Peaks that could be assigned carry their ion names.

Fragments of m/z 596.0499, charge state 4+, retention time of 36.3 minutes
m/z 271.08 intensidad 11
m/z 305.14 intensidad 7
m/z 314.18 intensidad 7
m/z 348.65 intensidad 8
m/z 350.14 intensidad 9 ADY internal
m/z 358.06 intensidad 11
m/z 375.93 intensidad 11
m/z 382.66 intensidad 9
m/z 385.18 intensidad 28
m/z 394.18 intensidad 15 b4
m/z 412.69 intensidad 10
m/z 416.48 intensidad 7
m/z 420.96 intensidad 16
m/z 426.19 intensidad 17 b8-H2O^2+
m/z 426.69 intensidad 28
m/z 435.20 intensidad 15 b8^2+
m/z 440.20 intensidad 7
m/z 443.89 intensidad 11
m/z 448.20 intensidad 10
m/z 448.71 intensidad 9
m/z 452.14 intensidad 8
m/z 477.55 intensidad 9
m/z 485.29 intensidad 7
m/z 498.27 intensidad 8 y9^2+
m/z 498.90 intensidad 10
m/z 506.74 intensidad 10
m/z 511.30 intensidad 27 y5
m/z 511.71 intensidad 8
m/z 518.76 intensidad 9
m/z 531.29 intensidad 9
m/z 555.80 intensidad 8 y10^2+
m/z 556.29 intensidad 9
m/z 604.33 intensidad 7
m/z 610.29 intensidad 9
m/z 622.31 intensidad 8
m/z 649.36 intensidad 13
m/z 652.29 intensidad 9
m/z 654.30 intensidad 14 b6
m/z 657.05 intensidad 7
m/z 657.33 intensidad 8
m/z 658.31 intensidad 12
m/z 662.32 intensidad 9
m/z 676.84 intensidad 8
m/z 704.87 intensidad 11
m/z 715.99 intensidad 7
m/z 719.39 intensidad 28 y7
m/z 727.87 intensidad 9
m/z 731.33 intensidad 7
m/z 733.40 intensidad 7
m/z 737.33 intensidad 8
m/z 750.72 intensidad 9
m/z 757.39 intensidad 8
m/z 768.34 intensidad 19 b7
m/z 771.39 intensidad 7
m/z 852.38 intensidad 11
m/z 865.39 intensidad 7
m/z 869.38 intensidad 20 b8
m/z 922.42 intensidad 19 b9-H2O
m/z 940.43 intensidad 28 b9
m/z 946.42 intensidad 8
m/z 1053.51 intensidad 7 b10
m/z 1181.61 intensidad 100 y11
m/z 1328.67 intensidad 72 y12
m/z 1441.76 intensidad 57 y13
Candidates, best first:
  AGQHPYNTALFADYIAHHGVAK [high, 99%]
Elemental formula: C109H157N31O30
Theoretical neutral mass: 2380.1713 Da
Precursor error: -0.3 ppm
Organism: Brucella abortus
Neutral mass: 2380.170 Da

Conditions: The sample comes from Brucella abortus. The sample: material: cell lysate; extract: Strep-tag affinity pull-down of MpcA (MagStrep XT beads). Protease: trypsin. The data come from timsTOF Pro.